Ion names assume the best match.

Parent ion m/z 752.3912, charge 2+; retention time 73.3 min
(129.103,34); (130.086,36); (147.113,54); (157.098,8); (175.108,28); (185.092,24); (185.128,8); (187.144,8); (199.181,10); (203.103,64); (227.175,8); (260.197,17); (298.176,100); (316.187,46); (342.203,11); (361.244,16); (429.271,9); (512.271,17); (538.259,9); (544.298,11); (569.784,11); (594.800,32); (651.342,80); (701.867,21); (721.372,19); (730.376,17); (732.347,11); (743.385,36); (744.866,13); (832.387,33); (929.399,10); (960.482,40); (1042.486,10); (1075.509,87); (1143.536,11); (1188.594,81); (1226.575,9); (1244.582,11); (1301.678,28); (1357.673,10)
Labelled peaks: 147.113 y(1), 260.197 y(2), 361.244 y(3), 832.387 y(6), 960.482 y(7), 1075.509 y(8), 538.259 y(8) 2+, 1188.594 y(9), 594.800 y(9) 2+, 1301.678 y(10), 651.342 y(10) 2+, 701.867 y(11) 2+, 203.103 b(2), 316.187 b(3), 429.271 b(4), 544.298 b(5), 1143.536 b(9), 1244.582 b(10), 1357.673 b(11), 129.103 y(1)-H2O, 130.086 y(1)-NH3, 185.092 b(2)-H2O, 298.176 b(3)-H2O, 1226.575 b(10)-H2O, 175.108 a(2), 743.385 precursor-H2O 2+, 199.181 IL-CO internal, 227.175 IL internal, 342.203 ILD internal
Suggested sequence: TTILDKC[+125.0477]NETIK, probability 0.99
PTMs: N-ethylmaleimide on C7
Formula: C64H110N16O23S
Monoisotopic mass: 1502.7650 Da
Share of listed intensity explained: 88%
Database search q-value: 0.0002
Observed mass: 1502.768 Da

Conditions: Sample from Drosophila melanogaster. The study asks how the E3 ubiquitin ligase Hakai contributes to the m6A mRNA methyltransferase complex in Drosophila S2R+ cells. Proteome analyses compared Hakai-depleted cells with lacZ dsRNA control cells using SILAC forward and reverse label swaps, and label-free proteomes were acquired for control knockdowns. Sample details: strain: S2R+; material: cells; silac mix: Hakai knockdown (heavy) vs lacZ control knockdown (light), forward. The protein sample was treated with trypsin for digestion. Instrument used: Q Exactive Plus. Fragmentation used: HCD.